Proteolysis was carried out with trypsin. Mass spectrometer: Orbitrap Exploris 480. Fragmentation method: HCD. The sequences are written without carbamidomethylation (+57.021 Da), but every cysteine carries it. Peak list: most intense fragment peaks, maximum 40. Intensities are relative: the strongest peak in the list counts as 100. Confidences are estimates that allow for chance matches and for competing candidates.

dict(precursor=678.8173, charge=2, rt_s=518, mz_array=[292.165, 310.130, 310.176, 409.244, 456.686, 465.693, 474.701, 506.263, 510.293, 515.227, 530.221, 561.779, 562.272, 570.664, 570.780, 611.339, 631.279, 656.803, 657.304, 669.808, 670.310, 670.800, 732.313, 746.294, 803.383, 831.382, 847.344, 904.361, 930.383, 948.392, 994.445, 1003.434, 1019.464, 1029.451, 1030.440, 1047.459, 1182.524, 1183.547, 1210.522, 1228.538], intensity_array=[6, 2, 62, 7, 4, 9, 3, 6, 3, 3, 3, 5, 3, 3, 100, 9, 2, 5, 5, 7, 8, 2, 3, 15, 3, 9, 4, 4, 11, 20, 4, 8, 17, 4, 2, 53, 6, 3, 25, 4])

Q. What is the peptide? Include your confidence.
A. TDEREDTTVYK (prob. 99%)

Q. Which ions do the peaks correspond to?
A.
- y2-H2O, 292.165
- y2, 310.176
- y3, 409.244
- b8-H2O^2, 465.693
- b8^2, 474.701
- y8^2, 506.263
- y4, 510.293
- b9-H2O^2, 515.227
- int DERE, 530.221
- y9-H2O^2, 561.779
- y9-NH3^2, 562.272
- y9^2, 570.780
- y5, 611.339
- prec-H2O^2, 669.808
- prec-NH3^2, 670.310
- b6, 746.294
- b7, 847.344
- b8-H2O, 930.383
- b8, 948.392
- a9, 1019.464
- b9-H2O, 1029.451
- b9-NH3, 1030.440
- b9, 1047.459
- a10, 1182.524
- b10, 1210.522

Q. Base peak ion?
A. The signal at m/z 570.780 is annotated y9^2: the last 9 residues (EREDTTVYK), charge 2+.